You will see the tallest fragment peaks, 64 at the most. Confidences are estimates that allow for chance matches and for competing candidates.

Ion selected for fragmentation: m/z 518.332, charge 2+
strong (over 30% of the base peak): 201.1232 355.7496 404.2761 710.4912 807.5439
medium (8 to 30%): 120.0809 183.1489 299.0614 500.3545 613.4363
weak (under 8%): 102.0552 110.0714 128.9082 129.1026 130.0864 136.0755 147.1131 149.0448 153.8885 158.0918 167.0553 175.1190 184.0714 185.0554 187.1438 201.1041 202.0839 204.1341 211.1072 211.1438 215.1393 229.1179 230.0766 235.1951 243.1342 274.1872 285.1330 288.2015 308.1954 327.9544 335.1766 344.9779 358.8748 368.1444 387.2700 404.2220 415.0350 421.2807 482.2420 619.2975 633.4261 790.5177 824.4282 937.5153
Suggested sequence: DLPPILLVR, 99%
Formula: C49H86N12O12
Theoretical neutral mass: 1034.6488 Da
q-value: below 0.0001
Species: Homo sapiens
Observed mass: 1034.649 Da
Order taken from the database: D1-L2
Annotated peaks: y1-NH3 (158.0918), y1 (175.1190), int LP-CO (183.1489), a2 (201.1232), b2-H2O (211.1072), int LP (211.1438), b2 (229.1179), y2 (274.1872), int LPP (308.1954), y6++ (355.7496), y3 (387.2700), y7++ (404.2761), int LPPI (421.2807), y4 (500.3545), y5 (613.4363), y6 (710.4912), y7-NH3 (790.5177), y7 (807.5439)

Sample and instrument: The sample was prepared from Homo sapiens. Conditions of this sample: material: tumor tissue; clinical group: papillary craniopharyngioma. Proteolysis: trypsin. Mass spectrometer: Q Exactive Plus. Fragmentation method: HCD.